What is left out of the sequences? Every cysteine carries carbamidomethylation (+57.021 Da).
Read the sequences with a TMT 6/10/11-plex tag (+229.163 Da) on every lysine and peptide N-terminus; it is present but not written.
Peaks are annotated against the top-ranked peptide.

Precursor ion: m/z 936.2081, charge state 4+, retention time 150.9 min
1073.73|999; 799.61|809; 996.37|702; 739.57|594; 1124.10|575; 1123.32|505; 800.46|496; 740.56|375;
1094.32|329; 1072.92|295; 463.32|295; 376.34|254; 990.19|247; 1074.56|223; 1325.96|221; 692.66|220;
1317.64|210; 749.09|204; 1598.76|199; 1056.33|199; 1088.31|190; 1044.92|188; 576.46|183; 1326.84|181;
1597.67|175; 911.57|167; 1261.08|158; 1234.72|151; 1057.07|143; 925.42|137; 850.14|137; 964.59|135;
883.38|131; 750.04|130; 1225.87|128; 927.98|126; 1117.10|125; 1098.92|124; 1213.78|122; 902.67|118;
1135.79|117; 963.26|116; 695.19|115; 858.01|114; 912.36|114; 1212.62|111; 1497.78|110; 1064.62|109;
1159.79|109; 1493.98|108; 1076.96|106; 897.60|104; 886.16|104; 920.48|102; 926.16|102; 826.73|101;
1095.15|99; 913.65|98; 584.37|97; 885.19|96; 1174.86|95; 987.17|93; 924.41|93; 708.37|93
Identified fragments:
mz,ion
376.34,y1 +K
576.46,y3 +IS
739.57,y4 +Y
1326.84,y9
1123.32,y17^2
708.37,b4
1597.67,b12
799.61,b12^2
1088.31,b17^2
1135.79,b18-H2O^2
463.32,y2 or y6^2
1598.76,b12 isotope
Candidate: AMFESQSEDELTPFDMSIQCIQSVYISK (90%)
Molecular formula: C158[13C]8H259N35[15N]2O54S3
Bond coverage: 8 of 27
Protein: X-ray repair cross-complementing protein 6 (XRCC6, P12956)
Protein positions: 47-74
Taxon: Homo sapiens
Measured neutral mass: 3740.803 Da

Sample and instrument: The material is from Homo sapiens. The protein sample was treated with trypsin for digestion. Precursors were fragmented using CID; instrument: Orbitrap Fusion Lumos. Low-resolution MS/MS; allow 0.5 m/z on fragment masses.